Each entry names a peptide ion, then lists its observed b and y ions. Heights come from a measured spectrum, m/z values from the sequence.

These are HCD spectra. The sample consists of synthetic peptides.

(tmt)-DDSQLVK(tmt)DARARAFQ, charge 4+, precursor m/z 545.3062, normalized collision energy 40
m=147.076 h=1 (y1)
m=345.197 h=4 (b1)
m=410.233 h=100 (y7++)
m=460.224 h=13 (b2)
m=547.256 h=5 (b3)
m=573.667 h=4 (y13+++)
m=592.320 h=5 (y5)
m=612.009 h=2 (y14+++)
m=622.866 h=3 (b7++)
m=675.315 h=10 (b4)
m=680.380 h=38 (b8++)
m=788.399 h=5 (b5)
m=887.467 h=3 (b6)

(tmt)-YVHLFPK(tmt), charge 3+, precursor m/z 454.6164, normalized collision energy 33
m=237.168 h=19 (y2++)
m=310.702 h=2 (y3++)
m=315.184 h=100 (b3++)
m=371.726 h=20 (b4++)
m=376.276 h=21 (y1)
m=393.234 h=7 (b1)
m=445.260 h=2 (b5++)
m=473.328 h=92 (y2)
m=492.302 h=39 (b2)
m=620.397 h=12 (y3)
m=629.361 h=37 (b3)
m=733.481 h=1 (y4)
m=742.445 h=4 (b4)

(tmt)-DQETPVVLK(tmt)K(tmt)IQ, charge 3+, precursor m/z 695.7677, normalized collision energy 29
m=345.197 h=76 (b1)
m=473.256 h=26 (b2)
m=487.842 h=24 (y4++)
m=544.384 h=53 (y5++)
m=593.918 h=41 (y6++)
m=602.298 h=50 (b3)
m=617.418 h=29 (y3)
m=691.979 h=100 (y8++)
m=703.346 h=74 (b4)
m=734.942 h=50 (b9++)
m=742.502 h=65 (y9++)
m=807.024 h=26 (y10++)
m=871.053 h=50 (y11++)
m=899.467 h=38 (b6)
m=998.536 h=32 (b7)
m=1087.760 h=24 (y5)

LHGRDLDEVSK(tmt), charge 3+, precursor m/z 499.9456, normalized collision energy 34
m=232.158 h=5 (y2++)
m=251.150 h=22 (b2)
m=281.692 h=2 (y3++)
m=290.154 h=5 (b5++)
m=346.696 h=2 (b6++)
m=376.276 h=17 (y1)
m=404.209 h=17 (b7++)
m=463.308 h=100 (y2)
m=468.730 h=40 (b8++)
m=518.265 h=9 (b9++)
m=561.781 h=2 (b10++)
m=562.376 h=17 (y3)
m=579.300 h=2 (b5)
m=595.833 h=2 (y8++)
m=624.343 h=78 (y9++)
m=691.419 h=10 (y4)
m=692.873 h=16 (y10++)
m=806.446 h=2 (y5)
m=807.411 h=7 (b7)
m=936.453 h=15 (b8)
m=1035.522 h=1 (b9)

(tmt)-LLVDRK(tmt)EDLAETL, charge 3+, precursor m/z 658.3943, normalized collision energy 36
m=132.102 h=40 (y1)
m=233.150 h=80 (y2)
m=343.254 h=53 (b1)
m=413.771 h=17 (b5++)
m=456.338 h=33 (b2)
m=555.407 h=17 (b3)
m=652.375 h=100 (y9++)
m=670.434 h=63 (b4)
m=714.435 h=63 (b8++)
m=759.422 h=10 (y11++)
m=770.977 h=13 (b9++)
m=806.495 h=23 (b10++)
m=815.964 h=27 (y12++)
m=871.017 h=37 (b11++)

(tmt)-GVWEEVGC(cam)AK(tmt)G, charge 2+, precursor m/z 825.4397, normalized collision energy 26
m=287.192 h=21 (b1)
m=386.260 h=59 (b2)
m=433.297 h=19 (y2)
m=504.334 h=11 (y3)
m=572.339 h=28 (b3)
m=664.365 h=13 (y4)
m=701.382 h=50 (b4)
m=721.386 h=73 (y5)
m=787.924 h=100 (b10++)
m=820.455 h=53 (y6)
m=830.425 h=69 (b5)
m=929.493 h=57 (b6)
m=949.497 h=66 (y7)
m=986.514 h=16 (b7)
m=1078.540 h=44 (y8)
m=1146.545 h=18 (b8)
m=1217.582 h=14 (b9)
m=1264.619 h=64 (y9)
m=1363.688 h=11 (y10)

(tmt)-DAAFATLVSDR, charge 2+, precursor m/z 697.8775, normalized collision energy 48
m=175.119 h=100 (y1)
m=290.146 h=25 (y2)
m=345.197 h=69 (b1)
m=377.178 h=10 (y3)
m=416.234 h=47 (b2)
m=476.246 h=6 (y4)
m=487.271 h=67 (b3)
m=589.330 h=5 (y5)
m=634.340 h=54 (b4)
m=690.378 h=3 (y6)
m=705.377 h=36 (b5)
m=761.415 h=4 (y7)
m=806.425 h=18 (b6)
m=908.484 h=3 (y8)
m=919.509 h=1 (b7)
m=979.521 h=3 (y9)
m=1050.558 h=9 (y10)

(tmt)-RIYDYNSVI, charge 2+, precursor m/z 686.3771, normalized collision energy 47
m=132.102 h=6 (y1)
m=231.170 h=4 (y2)
m=386.271 h=15 (b1)
m=389.226 h=100 (b4++)
m=470.758 h=5 (b5++)
m=499.355 h=3 (b2)
m=527.780 h=14 (b6++)
m=662.419 h=5 (b3)
m=777.446 h=29 (b4)
m=940.509 h=3 (b5)
m=1054.552 h=3 (b6)

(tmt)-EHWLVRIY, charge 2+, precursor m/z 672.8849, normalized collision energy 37
m=182.081 h=12 (y1)
m=295.165 h=10 (y2)
m=359.213 h=61 (b1)
m=398.221 h=36 (b4++)
m=447.755 h=13 (b5++)
m=451.266 h=13 (y3)
m=493.782 h=8 (y7++)
m=496.272 h=76 (b2)
m=525.806 h=83 (b6++)
m=550.335 h=17 (y4)
m=582.348 h=21 (b7++)
m=663.419 h=28 (y5)
m=682.351 h=64 (b3)
m=795.435 h=58 (b4)
m=849.498 h=58 (y6)
m=894.503 h=33 (b5)
m=986.557 h=100 (y7)